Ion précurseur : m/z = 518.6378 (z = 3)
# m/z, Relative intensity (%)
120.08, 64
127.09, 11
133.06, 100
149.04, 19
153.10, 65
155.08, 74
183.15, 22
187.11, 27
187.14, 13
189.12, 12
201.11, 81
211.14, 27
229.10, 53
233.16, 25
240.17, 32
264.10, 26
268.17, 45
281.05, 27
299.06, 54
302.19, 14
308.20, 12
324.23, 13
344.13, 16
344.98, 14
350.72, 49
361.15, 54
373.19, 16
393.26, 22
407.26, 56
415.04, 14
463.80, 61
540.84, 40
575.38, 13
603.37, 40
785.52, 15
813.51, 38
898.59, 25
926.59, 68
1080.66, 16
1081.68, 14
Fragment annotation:
407.26 y7^2
540.84 y10^2
813.51 y7
1080.66 y10
187.14 y3^2
Match: TGSDLGIPKNPTIIK (prob. 55%); alternatively other (prob. 45%)
Measured neutral mass: 1552.892 Da

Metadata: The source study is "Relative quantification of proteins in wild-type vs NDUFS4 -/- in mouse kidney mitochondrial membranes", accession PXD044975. The biological source of the sample is Mus musculus. Sample conditions: material: kidney mitochondrial membranes; genotype: wild type; health: healthy; time: age 4-5 weeks. The protease used was trypsin. Instrument and fragmentation method: Q Exactive HF, HCD.